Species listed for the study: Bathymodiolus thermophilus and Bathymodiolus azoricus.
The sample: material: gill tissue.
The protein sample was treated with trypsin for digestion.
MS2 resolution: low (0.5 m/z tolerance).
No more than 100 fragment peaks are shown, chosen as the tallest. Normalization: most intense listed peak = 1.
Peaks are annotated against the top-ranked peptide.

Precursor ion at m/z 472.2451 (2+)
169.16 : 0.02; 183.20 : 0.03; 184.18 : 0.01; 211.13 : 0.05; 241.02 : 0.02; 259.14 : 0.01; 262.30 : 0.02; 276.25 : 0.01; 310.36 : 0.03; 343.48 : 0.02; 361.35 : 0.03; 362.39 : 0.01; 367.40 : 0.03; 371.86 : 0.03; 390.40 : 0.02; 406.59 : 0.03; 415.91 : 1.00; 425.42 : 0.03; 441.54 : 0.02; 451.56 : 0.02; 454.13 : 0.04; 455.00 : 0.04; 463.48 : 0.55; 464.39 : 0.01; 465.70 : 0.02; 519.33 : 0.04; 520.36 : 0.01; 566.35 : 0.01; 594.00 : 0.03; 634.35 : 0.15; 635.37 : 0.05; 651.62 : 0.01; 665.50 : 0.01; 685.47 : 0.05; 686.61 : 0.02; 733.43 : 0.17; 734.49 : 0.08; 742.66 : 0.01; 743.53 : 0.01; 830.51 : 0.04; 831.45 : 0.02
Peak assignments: 276.25: y2+ +TR, 519.33: y4+ +EN, 634.35: y5+ +D, 733.43: y6+ +V, 367.40: y6++, 830.51: y7+ +P, 415.91: y7++, 211.13: b2+ +LP, 310.36: b3+ +V, 425.42: b4+ +D, 183.20: a2+, 463.48: p-H2O++, 520.36: y4+ 13C, 635.37: y5+ 13C, 734.49: y6+ 13C, 831.45: y7+ 13C
Top hit: LPVDENTR [confident]
Chemical formula: C39H66N12O15
Monoisotopic mass: 942.4771 Da
Precursor mass error: -1.5 ppm
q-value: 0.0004
Observed mass: 942.476 Da